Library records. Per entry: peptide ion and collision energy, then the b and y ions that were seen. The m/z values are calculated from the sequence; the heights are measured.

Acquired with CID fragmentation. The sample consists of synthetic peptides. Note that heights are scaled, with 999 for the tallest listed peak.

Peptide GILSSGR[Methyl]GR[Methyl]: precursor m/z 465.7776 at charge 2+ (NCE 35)
171.113 470 b2
189.135 739 y1
237.151 230 y4^2
246.156 340 y2
280.667 320 y5^2
284.197 310 b3
324.183 490 y6^2
343.203 440 b7^2
371.229 350 b4
371.714 110 b8^2
380.725 999 y7^2
416.273 310 y3
437.267 460 y8^2
458.261 110 b5
473.294 150 y4
515.282 70 b6
560.326 390 y5
647.358 430 y6
685.399 190 b7
742.421 470 b8
760.442 679 y7

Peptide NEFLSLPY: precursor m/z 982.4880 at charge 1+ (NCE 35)
391.161 102 b3
392.218 20 y3
504.245 71 b4
591.277 61 b5
704.361 999 b6
739.403 31 y6
801.414 92 b7

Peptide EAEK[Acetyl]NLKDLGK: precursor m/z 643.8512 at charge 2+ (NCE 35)
204.134 200 y2
307.643 10 b5^2
317.218 999 y3
330.130 30 b3
337.216 20 y6^2
394.237 20 y7^2
428.232 180 b7^2
432.245 310 y4
479.290 320 y8^2
500.235 60 b4
542.288 130 b9^2
543.811 410 y9^2
560.340 230 y5
570.798 100 b10^2
579.330 310 y10^2
614.278 440 b5
673.424 180 y6
727.362 190 b6
787.467 400 y7
855.457 20 b7
957.573 180 y8
970.484 839 b8
1083.568 390 b9
1086.615 90 y9
1140.589 190 b10
1157.652 10 y10

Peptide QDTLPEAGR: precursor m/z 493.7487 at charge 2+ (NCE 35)
175.119 30 y1
232.140 20 y2
244.093 50 b2
265.140 40 y5^2
303.178 50 y3
345.140 30 b3
432.220 20 y4
458.225 90 b4
529.273 999 y5
642.357 40 y6
684.320 20 b6
743.405 100 y7
812.378 30 b8
858.432 10 y8

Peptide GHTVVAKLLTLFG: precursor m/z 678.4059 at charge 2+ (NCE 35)
195.088 20 b2
223.108 60 y2
296.135 40 b3
336.192 20 y3
395.204 40 b4
437.239 100 y4
460.290 30 b9^2
494.272 90 b5
510.814 50 b10^2
530.842 10 y10^2
550.324 30 y5
565.309 90 b6
567.356 280 b11^2
581.366 30 y11^2
640.890 999 b12^2
663.408 160 y6
693.404 20 b7
791.503 60 y7
806.488 40 b8
862.540 110 y8
919.572 290 b9
961.608 120 y9
1020.620 70 b10
1060.677 120 y10
1133.704 100 b11
1161.724 90 y11

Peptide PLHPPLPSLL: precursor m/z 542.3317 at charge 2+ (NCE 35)
245.186 90 y2
332.218 10 y3
348.203 120 b3
376.726 30 b7^2
420.242 210 b8^2
429.271 559 y4
445.256 20 b4
476.784 999 b9^2
639.408 20 y6
655.393 629 b6
736.460 240 y7
752.445 50 b7
839.477 150 b8
873.519 20 y8
952.561 140 b9

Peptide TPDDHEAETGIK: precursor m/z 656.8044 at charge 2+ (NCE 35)
260.197 31 y2
314.135 62 b3
317.218 62 y3
418.266 343 y4
429.162 250 b4
442.727 187 y8^2
500.241 250 y9^2
527.210 62 b10^2
547.309 94 y5
557.754 999 y10^2
566.221 94 b5
583.752 62 b11^2
606.281 749 y11^2
618.346 281 y6
695.263 125 b6
747.388 312 y7
766.300 62 b7
884.447 562 y8
895.343 219 b8
996.391 31 b9
999.474 250 y9
1053.412 94 b10
1114.501 219 y10
1166.496 250 b11

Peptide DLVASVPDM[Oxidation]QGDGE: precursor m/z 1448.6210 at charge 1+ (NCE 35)
652.224 20 y6
864.304 999 y8
963.372 60 y9
1050.404 70 y10
1121.442 90 y11
1220.510 30 y12
1244.546 20 b12
1301.568 20 b13
1333.594 20 y13

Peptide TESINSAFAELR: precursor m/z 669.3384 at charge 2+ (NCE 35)
231.098 230 b2
288.203 180 y2
318.130 110 b3
417.246 200 y3
431.214 70 b4
454.235 20 y8^2
488.283 390 y4
510.777 30 y9^2
545.257 240 b5
554.293 160 y10^2
618.815 30 y11^2
632.289 60 b6
635.351 599 y5
703.326 60 b7
706.388 380 y6
793.420 450 y7
850.394 80 b8
907.463 999 y8
921.431 60 b9
1020.547 190 y9
1050.474 70 b10
1107.579 939 y10
1163.558 50 b11

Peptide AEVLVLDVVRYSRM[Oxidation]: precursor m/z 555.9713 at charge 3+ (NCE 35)
166.053 20 y1
201.087 90 b2
300.155 90 b3
322.154 10 y2
364.679 20 y5^2
409.186 20 y3
413.239 70 b4
414.213 30 y6^2
463.747 50 y7^2
512.308 110 b5
521.261 130 y8^2
547.832 40 b10^2
572.250 30 y4
577.803 210 y9^2
625.392 40 b6
627.337 360 y10^2
629.364 10 b11^2
683.879 749 y11^2
728.351 10 y5
733.413 999 y12^2
740.419 20 b7
750.930 80 b13^2
797.935 30 y13^2

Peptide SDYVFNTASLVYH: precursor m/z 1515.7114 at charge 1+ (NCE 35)
465.198 20 b4
531.293 90 y4
612.266 50 b5
618.325 210 y5
689.362 110 y6
726.309 80 b6
790.409 170 y7
827.357 100 b7
898.394 180 b8
904.452 160 y8
985.426 110 b9
1051.521 210 y9
1098.510 250 b10
1150.589 120 y10
1197.579 500 b11
1313.652 999 y11
1360.642 300 b12

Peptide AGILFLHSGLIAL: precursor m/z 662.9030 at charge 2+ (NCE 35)
203.139 110 y2
242.150 40 b3
316.223 50 y3
355.234 50 b4
448.753 10 b9^2
485.790 20 y9^2
486.329 20 y5
502.302 80 b5
505.295 330 b10^2
561.837 799 b11^2
573.361 80 y6
597.356 999 b12^2
598.874 40 y11^2
615.386 60 b6
627.384 50 y12^2
710.420 90 y7
752.445 90 b7
823.504 130 y8
839.477 80 b8
896.499 60 b9
970.572 200 y9
1009.583 529 b10
1083.656 20 y10
1122.667 729 b11
1193.704 80 b12

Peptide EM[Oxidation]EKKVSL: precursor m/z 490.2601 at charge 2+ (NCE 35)
219.134 599 y2
277.085 80 b2
287.700 80 y5^2
318.202 80 y3
352.221 40 y6^2
381.197 80 b6^2
406.128 120 b3
424.713 999 b7^2
425.739 360 y7^2
446.297 280 y4
574.392 480 y5
662.318 160 b5
703.435 360 y6
761.386 400 b6
848.418 80 b7